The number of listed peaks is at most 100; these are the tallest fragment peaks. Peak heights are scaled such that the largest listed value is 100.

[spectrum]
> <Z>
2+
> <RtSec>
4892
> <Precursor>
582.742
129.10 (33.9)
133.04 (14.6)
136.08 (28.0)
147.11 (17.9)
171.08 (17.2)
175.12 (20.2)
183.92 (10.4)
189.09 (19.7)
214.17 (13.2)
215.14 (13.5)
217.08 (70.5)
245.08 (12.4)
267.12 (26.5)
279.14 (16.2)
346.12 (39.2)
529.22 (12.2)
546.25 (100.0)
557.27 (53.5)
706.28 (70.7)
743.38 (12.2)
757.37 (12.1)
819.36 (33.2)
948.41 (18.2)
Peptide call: TDELC[Carbamidomethyl]PC[Carbamidomethyl]NR 0.99
Modifications: carbamidomethylation on C5 and carbamidomethylation on C7; Chemical formula: C44H73N15O18S2; Matched intensity: 62%; Backbone bonds with an ion: 5 of 8; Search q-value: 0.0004; Source protein: Alkyl hydroperoxide reductase C (ahpC, Q1LLZ7); Residues: 167-175; Peptide ends: one end was not made by the enzyme; Residues the ladder does not order: T1-D2, P6-N8
Fragment matches:
  133.04 imm(C(cam))
  175.12 y1
  189.09 a2
  217.08 b2
  245.08 internal-DE
  346.12 b3
  529.22 y4-NH3
  546.25 y4
  706.28 y5
  819.36 y6
  948.41 y7

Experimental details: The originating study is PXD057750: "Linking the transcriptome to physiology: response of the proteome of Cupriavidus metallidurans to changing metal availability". Material from Cupriavidus metallidurans CH34 was analysed. The protease used was trypsin. Instrument: Orbitrap Exploris 480 (fragmentation by HCD).